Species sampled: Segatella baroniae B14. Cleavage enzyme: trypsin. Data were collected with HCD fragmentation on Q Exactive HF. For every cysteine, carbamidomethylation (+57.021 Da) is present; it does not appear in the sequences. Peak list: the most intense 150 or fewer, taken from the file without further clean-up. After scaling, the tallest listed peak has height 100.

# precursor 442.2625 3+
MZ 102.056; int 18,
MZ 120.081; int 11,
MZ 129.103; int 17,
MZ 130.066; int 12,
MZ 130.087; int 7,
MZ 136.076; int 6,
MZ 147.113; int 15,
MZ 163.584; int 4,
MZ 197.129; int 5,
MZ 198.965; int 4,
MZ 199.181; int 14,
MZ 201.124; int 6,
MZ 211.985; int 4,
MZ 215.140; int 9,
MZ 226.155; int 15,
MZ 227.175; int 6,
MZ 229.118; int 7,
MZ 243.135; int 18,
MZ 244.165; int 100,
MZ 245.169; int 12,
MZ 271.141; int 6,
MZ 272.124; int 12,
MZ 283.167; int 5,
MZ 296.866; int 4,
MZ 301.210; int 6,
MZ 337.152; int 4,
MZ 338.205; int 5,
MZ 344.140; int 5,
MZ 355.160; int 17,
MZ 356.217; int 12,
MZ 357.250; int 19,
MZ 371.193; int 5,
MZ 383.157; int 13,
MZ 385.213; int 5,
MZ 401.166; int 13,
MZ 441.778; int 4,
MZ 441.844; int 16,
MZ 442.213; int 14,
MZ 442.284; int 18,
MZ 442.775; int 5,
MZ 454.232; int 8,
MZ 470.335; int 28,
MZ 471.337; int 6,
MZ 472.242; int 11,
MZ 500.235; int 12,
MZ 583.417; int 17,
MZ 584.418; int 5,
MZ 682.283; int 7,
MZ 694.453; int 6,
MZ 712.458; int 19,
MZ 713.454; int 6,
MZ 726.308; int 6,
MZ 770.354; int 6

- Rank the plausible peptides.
  VEN(+0.98)GVLEILLPK (near certain)

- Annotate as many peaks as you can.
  [(102.06, "imm(E)"), (129.10, "y1-H2O"), (130.09, "y1-NH3"), (147.11, "y1"), (199.18, "int IL-CO"), (201.12, "a2"), (215.14, "int LE-CO"), (226.16, "y2-H2O"), (227.18, "int IL"), (229.12, "b2"), (243.14, "int LE"), (244.17, "y2"), (245.17, "y2 isotope"), (272.12, "int N(+0.98)GV"), (338.21, "int LEI-H2O"), (344.14, "b3"), (356.22, "int LEI"), (357.25, "y3"), (383.16, "b4-H2O"), (401.17, "b4"), (470.34, "y4"), (471.34, "y4 isotope"), (472.24, "a5"), (500.24, "b5"), (583.42, "y5"), (584.42, "y5 isotope"), (694.45, "y6-H2O"), (712.46, "y6")]

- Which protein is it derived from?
  Small heat shock protein (hsp20, D8DTJ5), residues 118 to 129.